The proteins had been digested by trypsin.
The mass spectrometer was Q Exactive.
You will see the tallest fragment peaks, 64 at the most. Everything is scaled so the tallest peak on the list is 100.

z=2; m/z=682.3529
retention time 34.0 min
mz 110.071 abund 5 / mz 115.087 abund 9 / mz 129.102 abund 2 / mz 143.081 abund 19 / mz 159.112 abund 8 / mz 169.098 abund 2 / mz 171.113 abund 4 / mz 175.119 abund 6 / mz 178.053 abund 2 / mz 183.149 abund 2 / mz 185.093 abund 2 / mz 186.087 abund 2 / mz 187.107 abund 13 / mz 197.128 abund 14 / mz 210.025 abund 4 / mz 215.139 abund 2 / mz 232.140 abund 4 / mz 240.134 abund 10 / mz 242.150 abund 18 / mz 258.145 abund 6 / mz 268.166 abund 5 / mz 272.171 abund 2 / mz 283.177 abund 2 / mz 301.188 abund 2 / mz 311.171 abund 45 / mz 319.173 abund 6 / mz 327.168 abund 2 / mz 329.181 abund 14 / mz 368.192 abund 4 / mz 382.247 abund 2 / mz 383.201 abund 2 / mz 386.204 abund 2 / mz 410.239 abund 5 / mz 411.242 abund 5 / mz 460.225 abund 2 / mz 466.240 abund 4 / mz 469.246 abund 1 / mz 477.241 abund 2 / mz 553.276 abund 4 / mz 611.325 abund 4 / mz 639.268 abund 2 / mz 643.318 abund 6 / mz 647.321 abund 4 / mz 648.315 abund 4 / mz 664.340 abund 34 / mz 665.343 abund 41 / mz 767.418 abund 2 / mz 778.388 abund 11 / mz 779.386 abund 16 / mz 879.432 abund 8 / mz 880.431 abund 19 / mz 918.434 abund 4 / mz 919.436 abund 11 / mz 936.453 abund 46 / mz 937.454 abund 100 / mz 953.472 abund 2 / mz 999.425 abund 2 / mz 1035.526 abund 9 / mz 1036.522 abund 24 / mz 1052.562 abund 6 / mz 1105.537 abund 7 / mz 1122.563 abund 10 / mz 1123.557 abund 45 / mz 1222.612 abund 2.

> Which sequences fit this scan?
AAVSVGTNPTFSGR
Confidence: very strong, 99%
Next best: n/a

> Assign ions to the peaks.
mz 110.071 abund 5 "none" / mz 115.087 abund 9 "a2" / mz 129.102 abund 2 "none" / mz 143.081 abund 19 "b2" / mz 159.112 abund 8 "int. VS-28" / mz 169.098 abund 2 "int. VS-18" / mz 171.113 abund 4 "int. AV" / mz 175.119 abund 6 "y1" / mz 178.053 abund 2 "none" / mz 183.149 abund 2 "none" / mz 185.093 abund 2 "none" / mz 186.087 abund 2 "none" / mz 187.107 abund 13 "int. VS" / mz 197.128 abund 14 "none" / mz 210.025 abund 4 "none" / mz 215.139 abund 2 "none" / mz 232.140 abund 4 "y2" / mz 240.134 abund 10 "int. AVS-18" / mz 242.150 abund 18 "b3" / mz 258.145 abund 6 "int. AVS" / mz 268.166 abund 5 "none" / mz 272.171 abund 2 "none" / mz 283.177 abund 2 "none" / mz 301.188 abund 2 "a4" / mz 311.171 abund 45 "b4-18" / mz 319.173 abund 6 "y3" / mz 327.168 abund 2 "none" / mz 329.181 abund 14 "b4" / mz 368.192 abund 4 "none" / mz 382.247 abund 2 "none" / mz 383.201 abund 2 "none" / mz 386.204 abund 2 "none" / mz 410.239 abund 5 "b5-18" / mz 411.242 abund 5 "none" / mz 460.225 abund 2 "none" / mz 466.240 abund 4 "y4" / mz 469.246 abund 1 "none" / mz 477.241 abund 2 "none" / mz 553.276 abund 4 "none" / mz 611.325 abund 4 "none" / mz 639.268 abund 2 "none" / mz 643.318 abund 6 "none" / mz 647.321 abund 4 "none" / mz 648.315 abund 4 "none" / mz 664.340 abund 34 "y6" / mz 665.343 abund 41 "none" / mz 767.418 abund 2 "none" / mz 778.388 abund 11 "y7" / mz 779.386 abund 16 "none" / mz 879.432 abund 8 "y8" / mz 880.431 abund 19 "none" / mz 918.434 abund 4 "y9-18" / mz 919.436 abund 11 "none" / mz 936.453 abund 46 "y9" / mz 937.454 abund 100 "none" / mz 953.472 abund 2 "none" / mz 999.425 abund 2 "none" / mz 1035.526 abund 9 "y10" / mz 1036.522 abund 24 "none" / mz 1052.562 abund 6 "none" / mz 1105.537 abund 7 "none" / mz 1122.563 abund 10 "y11" / mz 1123.557 abund 45 "none" / mz 1222.612 abund 2 "none".

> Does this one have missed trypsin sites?
No missed cleavages.